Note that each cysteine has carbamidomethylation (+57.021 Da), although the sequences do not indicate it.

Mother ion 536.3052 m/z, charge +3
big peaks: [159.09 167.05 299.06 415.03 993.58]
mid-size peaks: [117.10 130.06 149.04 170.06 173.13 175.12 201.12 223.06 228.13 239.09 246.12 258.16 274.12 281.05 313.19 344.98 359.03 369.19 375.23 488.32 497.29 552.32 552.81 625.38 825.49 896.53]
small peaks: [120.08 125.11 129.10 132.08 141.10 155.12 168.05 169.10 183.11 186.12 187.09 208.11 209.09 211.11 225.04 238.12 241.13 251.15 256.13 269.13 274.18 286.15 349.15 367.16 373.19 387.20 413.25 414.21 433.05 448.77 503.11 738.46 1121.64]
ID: LSWVQPASIHLTVR
P(correct): 99%
Mods: none
Molecular formula: C74H119N21O19
Precursor error: -3.3 ppm
Species: Nitrospira moscoviensis
Stretches of unproven order: L1-S2
Ions assigned: 159.09 -> W immonium, 173.13 -> a2, 175.12 -> y1, 183.11 -> b2-H2O, 201.12 -> b2, 238.12 -> internal PAS-H2O, 256.13 -> internal PAS, 274.18 -> y2, 313.19 -> y5²⁺, 369.19 -> b3-H2O, 373.19 -> internal SWV, 375.23 -> y3, 387.20 -> b3, 413.25 -> y7²⁺, 414.21 -> internal WVQ, 448.77 -> y8²⁺, 488.32 -> y4, 497.29 -> y9²⁺, 552.32 -> y10-H2O²⁺, 552.81 -> y10-NH3²⁺, 625.38 -> y5, 738.46 -> y6, 825.49 -> y7, 896.53 -> y8, 993.58 -> y9, 1121.64 -> y10

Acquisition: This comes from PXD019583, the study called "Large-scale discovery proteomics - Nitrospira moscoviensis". The sample was obtained from Nitrospira moscoviensis. Conditions of this sample: run type: fraction series; strain: M-1; genome: NZ_CP011801.1; material: cells; medium: NOB mineral salts medium with nitrite; setting: membrane bioreactor, steady state; extract: soluble protein fraction, high pH reversed-phase fractionated; fraction: high pH fraction 8. Proteolysis was carried out with trypsin. Mass spectrometer: Q Exactive.